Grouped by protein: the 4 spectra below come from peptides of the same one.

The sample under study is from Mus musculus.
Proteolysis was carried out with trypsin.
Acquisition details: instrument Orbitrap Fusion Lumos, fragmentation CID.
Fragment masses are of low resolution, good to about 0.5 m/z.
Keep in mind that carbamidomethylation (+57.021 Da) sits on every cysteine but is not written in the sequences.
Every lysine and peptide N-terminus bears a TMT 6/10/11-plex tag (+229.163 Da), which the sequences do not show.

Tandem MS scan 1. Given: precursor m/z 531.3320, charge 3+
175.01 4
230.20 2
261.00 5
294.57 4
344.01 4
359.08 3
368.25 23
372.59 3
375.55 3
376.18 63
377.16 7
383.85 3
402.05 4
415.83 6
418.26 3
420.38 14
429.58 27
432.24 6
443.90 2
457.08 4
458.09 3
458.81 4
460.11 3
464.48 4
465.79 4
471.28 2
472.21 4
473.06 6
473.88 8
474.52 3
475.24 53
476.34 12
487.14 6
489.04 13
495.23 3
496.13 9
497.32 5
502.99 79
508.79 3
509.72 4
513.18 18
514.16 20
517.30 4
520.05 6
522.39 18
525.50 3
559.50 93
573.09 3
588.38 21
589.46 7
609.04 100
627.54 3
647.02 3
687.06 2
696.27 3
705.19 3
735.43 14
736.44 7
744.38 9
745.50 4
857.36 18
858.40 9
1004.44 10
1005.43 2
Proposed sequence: ALDNTLFLVK, 0.99
Annotation:
y1 376.18
y2 475.24
y3 588.38
y4 735.43
y4++ 368.25
b5 744.38
b5++ 372.59
b6 857.36
b6++ 429.58
b7 1004.44
b7++ 502.99
b8++ 559.50
b9++ 609.04
b6-H2O++ 420.38
y1 isotope 377.16
y2 isotope 476.34
y3 isotope 589.46
y4 isotope 736.44
b5 isotope 745.50
b6 isotope 858.40
b7 isotope 1005.43

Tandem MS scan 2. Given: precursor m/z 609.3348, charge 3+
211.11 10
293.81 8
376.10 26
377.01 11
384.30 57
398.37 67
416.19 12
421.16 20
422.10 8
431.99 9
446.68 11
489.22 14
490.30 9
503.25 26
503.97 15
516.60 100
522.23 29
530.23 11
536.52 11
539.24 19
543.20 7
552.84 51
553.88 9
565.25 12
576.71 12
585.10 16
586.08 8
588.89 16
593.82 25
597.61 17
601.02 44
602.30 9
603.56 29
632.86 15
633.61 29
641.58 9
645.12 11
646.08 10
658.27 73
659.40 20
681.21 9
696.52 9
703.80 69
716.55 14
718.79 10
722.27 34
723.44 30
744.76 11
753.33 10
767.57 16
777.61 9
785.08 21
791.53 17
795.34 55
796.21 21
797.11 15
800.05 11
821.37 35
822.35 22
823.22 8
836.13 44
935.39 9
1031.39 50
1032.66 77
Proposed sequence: SNVAGHPLVWDFVR, 0.99
Annotation:
y3 421.16
y3++ 211.11
y5 722.27
y6 821.37
y8 1031.39
y8++ 516.60
b3 530.23
b5 658.27
b6 795.34
b6++ 398.37
b7++ 446.68
b8++ 503.25
b9++ 552.84
b11++ 703.80
parent-H2O+++ 603.56
b5 isotope 659.40
b6 isotope 796.21
y6 isotope 822.35

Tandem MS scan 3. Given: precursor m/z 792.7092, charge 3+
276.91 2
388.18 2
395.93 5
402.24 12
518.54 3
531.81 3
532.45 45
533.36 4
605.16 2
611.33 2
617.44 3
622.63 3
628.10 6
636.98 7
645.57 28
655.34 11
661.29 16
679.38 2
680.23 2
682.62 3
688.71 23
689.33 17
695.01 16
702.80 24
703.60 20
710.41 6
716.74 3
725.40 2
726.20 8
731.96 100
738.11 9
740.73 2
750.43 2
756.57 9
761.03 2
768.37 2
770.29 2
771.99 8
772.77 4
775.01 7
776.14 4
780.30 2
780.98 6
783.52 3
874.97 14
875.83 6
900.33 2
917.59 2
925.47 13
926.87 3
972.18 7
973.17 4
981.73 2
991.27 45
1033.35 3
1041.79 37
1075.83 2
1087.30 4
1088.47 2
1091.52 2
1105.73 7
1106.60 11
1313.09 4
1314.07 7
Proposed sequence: ESKPYPEDPSCTMTEF, 0.99
Annotation:
y9 1087.30
b3++ 402.24
b5++ 532.45
b7++ 645.57
b8++ 702.80
b11++ 874.97
b12++ 925.47
b13++ 991.27
b14++ 1041.79
y6-H2O 770.29
y9 isotope 1088.47

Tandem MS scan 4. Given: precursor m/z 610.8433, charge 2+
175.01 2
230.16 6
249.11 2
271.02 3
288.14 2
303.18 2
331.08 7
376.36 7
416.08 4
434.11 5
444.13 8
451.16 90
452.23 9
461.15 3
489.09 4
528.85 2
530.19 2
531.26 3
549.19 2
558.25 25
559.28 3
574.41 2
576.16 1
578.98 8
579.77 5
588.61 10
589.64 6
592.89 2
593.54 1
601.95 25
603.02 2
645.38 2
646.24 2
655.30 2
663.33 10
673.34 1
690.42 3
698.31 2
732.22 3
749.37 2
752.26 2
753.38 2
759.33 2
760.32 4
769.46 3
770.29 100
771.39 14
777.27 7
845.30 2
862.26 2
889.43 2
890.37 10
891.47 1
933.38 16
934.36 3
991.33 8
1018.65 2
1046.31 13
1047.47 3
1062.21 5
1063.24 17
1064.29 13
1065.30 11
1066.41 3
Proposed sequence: TLNPDYIR, 0.99
Annotation:
y1 175.01
y2 288.14
y3 451.16
y5 663.33
y6 777.27
y7 890.37
b1 331.08
b2 444.13
b3 558.25
b4 655.30
b5 770.29
b6 933.38
y2-NH3 271.02
y3-NH3 434.11
y5-NH3 646.24
y6-NH3 760.32
b5-H2O 752.26
parent-H2O++ 601.95
y3 isotope 452.23
b3 isotope 559.28
b5 isotope 771.39
y7 isotope 891.47
b6 isotope 934.36

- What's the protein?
  Aminopeptidase N (Anpep, P97449).

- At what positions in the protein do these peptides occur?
  ESKPYPEDPSCTMTEF (253-268), ALDNTLFLVK (678-687), TLNPDYIR (847-854), SNVAGHPLVWDFVR (867-880).

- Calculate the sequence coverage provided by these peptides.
  48 of 966 residues (5%).